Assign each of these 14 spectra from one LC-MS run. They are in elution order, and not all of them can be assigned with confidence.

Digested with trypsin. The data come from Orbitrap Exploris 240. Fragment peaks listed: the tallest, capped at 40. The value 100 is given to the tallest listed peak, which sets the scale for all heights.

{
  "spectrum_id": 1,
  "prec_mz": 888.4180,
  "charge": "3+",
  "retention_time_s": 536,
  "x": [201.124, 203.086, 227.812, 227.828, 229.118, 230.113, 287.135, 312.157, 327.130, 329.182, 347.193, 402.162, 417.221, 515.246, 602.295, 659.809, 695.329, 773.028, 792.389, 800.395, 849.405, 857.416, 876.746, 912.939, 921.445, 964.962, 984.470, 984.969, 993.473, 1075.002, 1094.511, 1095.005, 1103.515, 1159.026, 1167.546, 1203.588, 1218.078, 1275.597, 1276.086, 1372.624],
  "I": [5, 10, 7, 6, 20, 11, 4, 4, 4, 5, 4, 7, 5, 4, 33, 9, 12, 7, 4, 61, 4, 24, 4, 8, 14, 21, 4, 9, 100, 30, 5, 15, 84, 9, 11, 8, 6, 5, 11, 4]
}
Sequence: IDTQGYGSQNPIADNSTAAGREQNR
Chance of being right: 99%
Assigned peaks: 201.124: a(2); 229.118: b(2); 230.113: int(TQ); 287.135: int(TQG); 312.157: b(3)-H2O; 402.162: int(DTQG); 417.221: y(3); 515.246: b(5); 602.295: y(11)++; 659.809: y(12)++; 695.329: y(13)++; 800.395: y(15)++; 857.416: y(16)++; 912.939: y(17)-NH3++; 921.445: y(17)++; 964.962: y(18)++; 984.470: y(19)-H2O++; 984.969: y(19)-NH3++; 993.473: y(19)++; 1075.002: y(20)++; 1094.511: y(21)-H2O++; 1095.005: y(21)-NH3++; 1103.515: y(21)++; 1159.026: y(22)-NH3++; 1167.546: y(22)++; 1203.588: y(11); 1218.078: y(23)++; 1372.624: y(13)-NH3

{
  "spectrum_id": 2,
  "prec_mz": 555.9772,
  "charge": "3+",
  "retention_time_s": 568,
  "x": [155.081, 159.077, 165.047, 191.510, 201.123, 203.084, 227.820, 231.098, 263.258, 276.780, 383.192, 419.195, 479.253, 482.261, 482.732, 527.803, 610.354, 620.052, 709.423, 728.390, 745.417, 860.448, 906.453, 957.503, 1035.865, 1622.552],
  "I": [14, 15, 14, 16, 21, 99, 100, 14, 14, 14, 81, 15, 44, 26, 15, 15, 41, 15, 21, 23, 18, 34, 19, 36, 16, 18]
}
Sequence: KVPGIDVPDQQQTLK
Chance of being right: 90%
Assigned peaks: 383.192: int(PGID); 479.253: y(8)++; 482.261: int(PGIDV); 610.354: b(6); 709.423: b(7); 728.390: y(6)-NH3; 745.417: y(6); 860.448: y(7); 957.503: y(8)

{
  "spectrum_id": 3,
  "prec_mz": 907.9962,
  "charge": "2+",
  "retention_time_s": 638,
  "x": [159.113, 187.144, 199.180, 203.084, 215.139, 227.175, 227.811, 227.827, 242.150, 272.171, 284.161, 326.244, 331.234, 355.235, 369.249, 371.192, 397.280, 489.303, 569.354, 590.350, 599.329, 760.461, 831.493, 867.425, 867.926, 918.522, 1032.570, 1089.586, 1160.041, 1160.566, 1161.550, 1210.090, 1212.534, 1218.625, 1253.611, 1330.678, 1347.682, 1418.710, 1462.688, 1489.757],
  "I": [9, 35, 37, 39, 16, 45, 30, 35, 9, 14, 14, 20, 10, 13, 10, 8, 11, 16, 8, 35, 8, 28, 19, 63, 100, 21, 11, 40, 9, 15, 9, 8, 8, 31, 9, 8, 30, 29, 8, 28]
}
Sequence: LLVAAEEGNSAGITGTAIK
Chance of being right: 99%
Assigned peaks: 187.144: int(IT-CO); 199.180: a(2); 215.139: int(IT); 227.175: b(2); 242.150: int(VAA); 326.244: b(3); 331.234: y(3); 355.235: int(LVAA); 371.192: int(VAAE); 397.280: b(4); 489.303: y(5); 590.350: y(6); 760.461: y(8); 831.493: y(9); 918.522: y(10); 1032.570: y(11); 1089.586: y(12); 1218.625: y(13); 1347.682: y(14); 1418.710: y(15); 1489.757: y(16)

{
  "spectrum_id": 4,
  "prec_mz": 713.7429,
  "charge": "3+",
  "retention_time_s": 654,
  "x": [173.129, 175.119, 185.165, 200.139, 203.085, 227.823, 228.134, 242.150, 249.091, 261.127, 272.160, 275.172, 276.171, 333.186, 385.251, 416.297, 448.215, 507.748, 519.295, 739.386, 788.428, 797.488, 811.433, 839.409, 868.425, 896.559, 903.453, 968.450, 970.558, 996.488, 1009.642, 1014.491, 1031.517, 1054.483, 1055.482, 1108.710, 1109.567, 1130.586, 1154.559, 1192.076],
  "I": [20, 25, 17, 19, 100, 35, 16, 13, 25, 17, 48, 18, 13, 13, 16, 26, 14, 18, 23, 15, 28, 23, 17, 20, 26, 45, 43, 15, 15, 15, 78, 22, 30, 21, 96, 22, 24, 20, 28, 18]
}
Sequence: SILIRDVVLVQDQEDLRK
Chance of being right: 90%
Taxon: Campylobacter jejuni
Assigned peaks: 173.129: a(2); 200.139: y(3)-NH3++; 416.297: y(3); 507.748: y(8)-NH3++; 788.428: y(6); 797.488: b(7); 896.559: b(8); 903.453: y(7); 1009.642: b(9); 1014.491: y(8)-NH3; 1031.517: y(8); 1108.710: b(10); 1130.586: y(9)
Apparently also in the isolation window: SALVSEYNIDASR, 2+, precursor 712.85. Ions: 175.119: y(1); 272.160: b(3); 333.186: y(3); 448.215: y(4); 1054.483: y(9)

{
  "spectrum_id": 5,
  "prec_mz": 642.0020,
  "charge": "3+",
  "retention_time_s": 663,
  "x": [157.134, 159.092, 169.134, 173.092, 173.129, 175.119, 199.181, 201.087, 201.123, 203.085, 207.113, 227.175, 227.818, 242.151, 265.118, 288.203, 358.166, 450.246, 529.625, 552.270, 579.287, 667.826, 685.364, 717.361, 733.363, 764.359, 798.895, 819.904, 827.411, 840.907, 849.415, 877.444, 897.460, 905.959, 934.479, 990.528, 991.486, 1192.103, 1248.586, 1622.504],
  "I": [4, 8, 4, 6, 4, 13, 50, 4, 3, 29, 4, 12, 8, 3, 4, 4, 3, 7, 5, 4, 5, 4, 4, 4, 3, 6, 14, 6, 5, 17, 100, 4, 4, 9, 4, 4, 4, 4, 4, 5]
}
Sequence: LITYVRDELNQEFQR
Chance of being right: 99%
Assigned peaks: 175.119: y(1); 199.181: a(2); 227.175: b(2); 265.118: int(TY); 450.246: y(3); 579.287: y(4); 667.826: y(10)++; 717.361: y(11)++; 798.895: y(12)++; 840.907: y(13)-NH3++; 849.415: y(13)++; 905.959: y(14)++; 934.479: y(7); 990.528: b(8)

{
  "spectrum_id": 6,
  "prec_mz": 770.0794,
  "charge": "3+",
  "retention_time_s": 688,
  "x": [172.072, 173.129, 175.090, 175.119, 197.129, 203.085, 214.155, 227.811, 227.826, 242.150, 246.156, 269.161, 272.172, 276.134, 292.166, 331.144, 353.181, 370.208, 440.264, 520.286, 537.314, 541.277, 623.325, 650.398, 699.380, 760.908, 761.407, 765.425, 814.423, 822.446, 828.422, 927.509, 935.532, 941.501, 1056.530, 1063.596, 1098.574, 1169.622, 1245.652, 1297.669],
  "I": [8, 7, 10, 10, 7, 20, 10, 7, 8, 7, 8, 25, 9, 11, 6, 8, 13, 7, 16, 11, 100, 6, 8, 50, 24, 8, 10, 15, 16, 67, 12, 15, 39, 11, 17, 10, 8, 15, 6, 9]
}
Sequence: MAQQNKLLGNFQLGDIPPAPR
Chance of being right: 99%
Assigned peaks: 172.072: int(GN); 175.090: a(2); 175.119: y(1); 203.085: b(2); 214.155: int(QL-CO); 242.150: int(QL); 269.161: y(5)++; 272.172: y(2); 276.134: int(FQ); 331.144: b(3); 440.264: y(4); 520.286: y(5)-NH3; 537.314: y(5); 541.277: b(10)-NH3++; 623.325: b(11)++; 650.398: y(6); 765.425: y(7); 814.423: b(7); 822.446: y(8); 927.509: b(8); 935.532: y(9); 1063.596: y(10); 1098.574: b(10); 1245.652: b(11)

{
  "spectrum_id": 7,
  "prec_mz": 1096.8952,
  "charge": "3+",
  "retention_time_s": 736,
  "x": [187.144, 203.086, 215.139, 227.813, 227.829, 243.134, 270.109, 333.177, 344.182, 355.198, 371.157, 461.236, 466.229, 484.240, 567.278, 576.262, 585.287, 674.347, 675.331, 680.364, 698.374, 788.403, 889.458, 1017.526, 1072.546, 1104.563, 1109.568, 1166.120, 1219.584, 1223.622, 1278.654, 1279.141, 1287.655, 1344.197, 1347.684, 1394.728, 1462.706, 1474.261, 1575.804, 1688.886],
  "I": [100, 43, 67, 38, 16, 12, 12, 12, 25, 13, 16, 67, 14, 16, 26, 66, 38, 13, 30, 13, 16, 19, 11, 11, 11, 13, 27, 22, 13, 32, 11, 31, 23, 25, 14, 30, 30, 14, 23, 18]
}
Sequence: TLESATIQDLGQASSVIIDKDNTTIVNGAGEK
Chance of being right: 60%
Also possible: something unlisted, 40%
Assigned peaks: 187.144: a(2); 215.139: b(2); 333.177: y(3); 344.182: b(3); 461.236: y(5); 484.240: b(5)-H2O; 585.287: b(6)-H2O; 674.347: y(7); 698.374: b(7)-H2O; 1072.546: b(10); 1278.654: y(25)-NH3++

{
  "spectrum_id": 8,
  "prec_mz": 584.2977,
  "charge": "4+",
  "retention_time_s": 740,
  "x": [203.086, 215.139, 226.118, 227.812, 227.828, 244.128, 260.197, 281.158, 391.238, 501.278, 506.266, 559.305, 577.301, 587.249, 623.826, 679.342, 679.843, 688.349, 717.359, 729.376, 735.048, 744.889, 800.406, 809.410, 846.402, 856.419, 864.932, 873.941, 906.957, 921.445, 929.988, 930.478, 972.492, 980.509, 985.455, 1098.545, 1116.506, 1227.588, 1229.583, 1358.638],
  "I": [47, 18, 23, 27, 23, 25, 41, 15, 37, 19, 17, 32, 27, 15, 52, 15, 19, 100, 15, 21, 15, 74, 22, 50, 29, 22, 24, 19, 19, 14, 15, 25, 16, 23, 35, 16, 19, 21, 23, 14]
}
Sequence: MDKTLQELEEERAAIADMLK
Chance of being right: 99%
Assigned peaks: 215.139: int(TL); 244.128: int(DK); 260.197: y(2); 391.238: y(3); 506.266: y(4); 559.305: y(10)++; 577.301: y(5); 623.826: y(11)++; 679.342: y(12)-H2O++; 679.843: y(12)-H2O++ isotope; 688.349: y(12)++; 717.359: b(6); 735.048: y(19)+++; 744.889: y(13)++; 800.406: y(14)-H2O++; 809.410: y(14)++; 846.402: b(7); 864.932: y(15)-NH3++; 929.988: y(16)++; 980.509: y(17)++

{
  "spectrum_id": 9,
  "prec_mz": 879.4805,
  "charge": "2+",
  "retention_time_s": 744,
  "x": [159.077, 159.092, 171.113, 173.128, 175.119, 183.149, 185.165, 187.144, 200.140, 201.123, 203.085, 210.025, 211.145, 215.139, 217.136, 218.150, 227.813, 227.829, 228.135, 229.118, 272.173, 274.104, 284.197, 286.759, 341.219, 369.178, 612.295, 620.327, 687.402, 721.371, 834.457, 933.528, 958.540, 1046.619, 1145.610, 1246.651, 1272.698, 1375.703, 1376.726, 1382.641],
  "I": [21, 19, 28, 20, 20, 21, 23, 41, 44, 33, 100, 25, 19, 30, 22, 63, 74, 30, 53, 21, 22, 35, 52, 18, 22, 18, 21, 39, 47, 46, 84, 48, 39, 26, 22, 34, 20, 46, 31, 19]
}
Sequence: GILVETTDEIGALEVAK
Chance of being right: 90%
Assigned peaks: 171.113: b(2); 200.140: y(2)-H2O; 201.123: y(2)-NH3; 218.150: y(2); 284.197: b(3); 687.402: y(7); 1145.610: y(11); 1246.651: y(12); 1375.703: y(13)

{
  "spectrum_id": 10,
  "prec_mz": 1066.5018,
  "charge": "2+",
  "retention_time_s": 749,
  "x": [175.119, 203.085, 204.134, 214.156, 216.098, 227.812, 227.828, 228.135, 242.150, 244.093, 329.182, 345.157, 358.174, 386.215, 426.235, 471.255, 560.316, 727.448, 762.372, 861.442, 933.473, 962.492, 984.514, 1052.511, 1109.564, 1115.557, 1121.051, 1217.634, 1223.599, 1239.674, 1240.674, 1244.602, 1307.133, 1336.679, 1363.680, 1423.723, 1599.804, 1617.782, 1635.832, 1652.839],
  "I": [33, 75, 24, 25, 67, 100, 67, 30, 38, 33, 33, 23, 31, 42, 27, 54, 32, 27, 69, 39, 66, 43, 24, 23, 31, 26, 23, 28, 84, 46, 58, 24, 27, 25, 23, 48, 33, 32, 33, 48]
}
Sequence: SEANIEMLEMNINLPEER
Chance of being right: 90%
Assigned peaks: 175.119: y(1); 984.514: y(8); 1115.557: y(9); 1244.602: y(10); 1617.782: y(13)

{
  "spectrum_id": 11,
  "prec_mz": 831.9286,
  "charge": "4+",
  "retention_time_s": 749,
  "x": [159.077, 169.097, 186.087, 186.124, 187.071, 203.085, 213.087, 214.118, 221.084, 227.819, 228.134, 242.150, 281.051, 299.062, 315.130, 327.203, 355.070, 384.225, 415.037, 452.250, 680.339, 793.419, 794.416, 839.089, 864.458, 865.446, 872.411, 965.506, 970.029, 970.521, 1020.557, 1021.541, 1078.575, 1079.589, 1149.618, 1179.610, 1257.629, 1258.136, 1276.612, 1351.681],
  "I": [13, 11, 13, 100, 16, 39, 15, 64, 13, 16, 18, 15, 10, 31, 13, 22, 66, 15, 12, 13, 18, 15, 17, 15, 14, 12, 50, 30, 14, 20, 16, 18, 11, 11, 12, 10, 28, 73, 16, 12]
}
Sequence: NVIGLGAGEPDFDTPQHIKDAAITAINNGFTK
Chance of being right: 90%
Assigned peaks: 159.077: int(GE-CO); 186.087: int(GAG); 186.124: a(2); 187.071: int(GE); 213.087: int(PD); 214.118: b(2); 228.134: int(IN); 242.150: int(LGA); 315.130: int(GAGE); 327.203: b(3); 384.225: b(4); 452.250: y(4); 680.339: y(6); 793.419: y(7); 794.416: b(9)-NH3; 864.458: y(8); 965.506: y(9); 970.029: y(18)++; 1020.557: y(19)++; 1078.575: y(10); 1149.618: y(11); 1257.629: y(23)++; 1258.136: b(25)-NH3++

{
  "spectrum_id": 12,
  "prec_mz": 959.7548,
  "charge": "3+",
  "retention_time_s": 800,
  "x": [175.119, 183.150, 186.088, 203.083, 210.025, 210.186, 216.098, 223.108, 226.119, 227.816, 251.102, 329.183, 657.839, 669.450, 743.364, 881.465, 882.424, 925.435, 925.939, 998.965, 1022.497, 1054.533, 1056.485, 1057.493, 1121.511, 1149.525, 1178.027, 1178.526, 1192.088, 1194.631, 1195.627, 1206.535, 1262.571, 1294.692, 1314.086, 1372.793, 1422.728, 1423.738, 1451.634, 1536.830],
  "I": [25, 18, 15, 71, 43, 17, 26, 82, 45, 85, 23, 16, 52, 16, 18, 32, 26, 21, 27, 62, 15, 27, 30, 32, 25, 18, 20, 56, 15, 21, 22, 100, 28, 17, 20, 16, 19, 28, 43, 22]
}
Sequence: SYSQGGGEDFSGFEDLFGRFGSGFGGGR
Chance of being right: 90%
Assigned peaks: 175.119: y(1); 223.108: a(2); 251.102: b(2); 657.839: y(13)++; 925.435: y(18)++; 925.939: y(18)++ isotope; 998.965: y(19)++; 1056.485: y(20)++; 1149.525: y(22)++; 1178.027: y(23)++; 1206.535: y(24)++; 1314.086: y(26)++

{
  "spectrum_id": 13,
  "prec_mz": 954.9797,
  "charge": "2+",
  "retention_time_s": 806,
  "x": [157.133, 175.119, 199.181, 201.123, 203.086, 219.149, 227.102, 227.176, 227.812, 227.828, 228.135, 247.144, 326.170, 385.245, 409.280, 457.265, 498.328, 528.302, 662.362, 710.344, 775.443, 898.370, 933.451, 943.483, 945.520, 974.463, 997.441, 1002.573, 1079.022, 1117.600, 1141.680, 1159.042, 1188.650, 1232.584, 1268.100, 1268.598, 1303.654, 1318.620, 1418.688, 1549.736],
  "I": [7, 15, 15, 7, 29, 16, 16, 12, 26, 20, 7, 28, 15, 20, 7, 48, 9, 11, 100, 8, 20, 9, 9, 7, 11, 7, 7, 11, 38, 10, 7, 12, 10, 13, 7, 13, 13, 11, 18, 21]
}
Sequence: VFIMDDADNLIPNYLR
Chance of being right: 99%
Assigned peaks: 175.119: y(1); 219.149: a(2); 247.144: b(2); 662.362: y(5); 775.443: y(6); 1002.573: y(8); 1117.600: y(9); 1188.650: y(10); 1303.654: y(11); 1418.688: y(12); 1549.736: y(13)

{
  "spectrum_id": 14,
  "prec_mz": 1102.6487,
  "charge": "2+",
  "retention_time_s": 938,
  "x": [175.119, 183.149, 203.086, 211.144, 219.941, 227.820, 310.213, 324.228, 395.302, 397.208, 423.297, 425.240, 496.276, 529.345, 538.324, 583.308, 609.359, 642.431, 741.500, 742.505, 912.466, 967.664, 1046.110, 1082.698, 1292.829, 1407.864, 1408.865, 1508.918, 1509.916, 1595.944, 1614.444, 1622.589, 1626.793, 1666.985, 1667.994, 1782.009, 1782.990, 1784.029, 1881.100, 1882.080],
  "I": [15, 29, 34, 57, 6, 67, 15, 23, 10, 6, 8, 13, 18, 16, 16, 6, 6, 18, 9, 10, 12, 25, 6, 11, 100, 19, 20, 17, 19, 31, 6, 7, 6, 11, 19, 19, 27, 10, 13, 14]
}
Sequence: LPIVDASTDPLDLLVLGLALR
Chance of being right: 99%
Assigned peaks: 175.119: y(1); 183.149: a(2); 211.144: b(2); 310.213: int(PIV); 324.228: b(3); 395.302: a(4); 423.297: b(4); 425.240: int(PIVD); 496.276: int(PIVDA); 529.345: y(5); 538.324: b(5); 583.308: int(PIVDAS); 609.359: b(6); 642.431: y(6); 741.500: y(7); 912.466: b(9); 967.664: y(9); 1046.110: y(20)++; 1082.698: y(10); 1292.829: y(12); 1407.864: y(13); 1408.865: y(13) isotope; 1508.918: y(14); 1509.916: y(14) isotope; 1595.944: y(15); 1666.985: y(16); 1667.994: y(16) isotope; 1782.009: y(17); 1881.100: y(18)